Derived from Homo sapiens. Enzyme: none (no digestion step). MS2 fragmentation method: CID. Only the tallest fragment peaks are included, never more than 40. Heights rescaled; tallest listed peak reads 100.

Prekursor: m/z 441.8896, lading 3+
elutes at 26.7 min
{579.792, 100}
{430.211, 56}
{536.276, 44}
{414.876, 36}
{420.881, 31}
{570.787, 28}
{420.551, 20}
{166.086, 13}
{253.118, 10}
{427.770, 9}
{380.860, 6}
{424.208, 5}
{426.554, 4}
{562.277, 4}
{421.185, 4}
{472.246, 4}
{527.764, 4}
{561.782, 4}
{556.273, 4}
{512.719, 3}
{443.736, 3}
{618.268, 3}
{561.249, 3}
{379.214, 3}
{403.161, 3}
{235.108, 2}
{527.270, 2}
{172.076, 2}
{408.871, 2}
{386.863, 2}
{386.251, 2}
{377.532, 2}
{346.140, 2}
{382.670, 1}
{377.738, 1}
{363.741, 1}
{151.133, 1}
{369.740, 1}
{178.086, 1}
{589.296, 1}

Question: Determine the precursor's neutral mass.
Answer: Take the m/z, subtract 1.00728, multiply what remains by 3, and you get 1322.647 Da.

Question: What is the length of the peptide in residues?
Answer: 11 residues long.

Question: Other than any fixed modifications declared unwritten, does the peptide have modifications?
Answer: Negative.

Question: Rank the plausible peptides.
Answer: TRKEELEGQSF (prob. 99%)

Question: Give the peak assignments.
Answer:
| m/z | ion |
|---|---|
| 166.086 | y1 |
| 253.118 | y2 |
| 386.251 | b3 |
| 379.214 | b6(2+) |
| 443.736 | b7(2+) |
| 472.246 | b8(2+) |
| 536.276 | b9(2+) |
| 579.792 | b10(2+) |
| 235.108 | y2-H2O |
| 527.270 | b9-H2O(2+) |
| 527.764 | b9-NH3(2+) |
| 570.787 | b10-H2O(2+) |

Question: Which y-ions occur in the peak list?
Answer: y1 and y2.

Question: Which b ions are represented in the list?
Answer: b3, b6, b7, b8, b9 and b10.